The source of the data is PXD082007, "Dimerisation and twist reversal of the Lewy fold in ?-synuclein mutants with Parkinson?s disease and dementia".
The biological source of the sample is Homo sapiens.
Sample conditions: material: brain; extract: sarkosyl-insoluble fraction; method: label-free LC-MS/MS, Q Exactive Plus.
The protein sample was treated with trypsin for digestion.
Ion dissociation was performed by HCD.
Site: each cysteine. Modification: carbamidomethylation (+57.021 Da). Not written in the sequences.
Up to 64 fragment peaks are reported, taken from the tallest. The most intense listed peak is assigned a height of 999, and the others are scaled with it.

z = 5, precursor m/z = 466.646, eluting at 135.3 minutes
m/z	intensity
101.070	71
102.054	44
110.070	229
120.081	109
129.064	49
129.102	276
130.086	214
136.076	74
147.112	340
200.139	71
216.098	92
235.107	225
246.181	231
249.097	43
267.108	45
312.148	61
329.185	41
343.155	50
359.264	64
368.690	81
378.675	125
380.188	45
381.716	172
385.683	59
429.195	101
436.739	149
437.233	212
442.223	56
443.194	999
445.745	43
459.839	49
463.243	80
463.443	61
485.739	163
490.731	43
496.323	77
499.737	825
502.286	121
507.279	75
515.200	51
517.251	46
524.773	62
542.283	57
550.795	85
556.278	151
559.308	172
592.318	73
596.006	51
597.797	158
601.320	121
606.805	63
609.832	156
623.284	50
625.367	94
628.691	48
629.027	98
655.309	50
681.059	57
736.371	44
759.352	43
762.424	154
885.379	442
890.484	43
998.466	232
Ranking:
1. DFHREAELLTNLQHEHIVK - 0.99
Modifications: none
Calculated mass: 2328.1975 Da
Explained intensity: 82%
Cleavages seen: 14 of 18
Taxon: Homo sapiens
Residues whose order the peaks leave open: D1-E5
Peak identities:
147.11,y1 +K
246.18,y2 +V
359.26,y3 +I
496.32,y4 +H
625.37,y5 +E
762.42,y6 +H
381.72,y6^2
890.48,y7 +Q
445.75,y7^2
502.29,y8^2 +L
559.31,y9^2 +N
609.83,y10^2 +T
343.16,b5^2
378.68,b6^2 +A
885.38,b7 +E
443.19,b7^2
998.47,b8 +L
499.74,b8^2
556.28,b9^2 +L
606.81,b10^2 +T
129.10,y1-H2O
130.09,y1-NH3
436.74,y7-H2O^2
437.23,y7-NH3^2
550.80,y9-NH3^2
601.32,y10-NH3^2
490.73,b8-H2O^2
597.80,b10-H2O^2
655.31,b11-NH3^2
235.11,a2
463.24,precursor-NH3^5
216.10,int. TN
249.10,int. HE-H2O
267.11,int. HE
517.25,int. HEHI
101.07,immonium Q
102.05,immonium E
110.07,immonium H
120.08,immonium F
463.44,precursor-NH3^5+i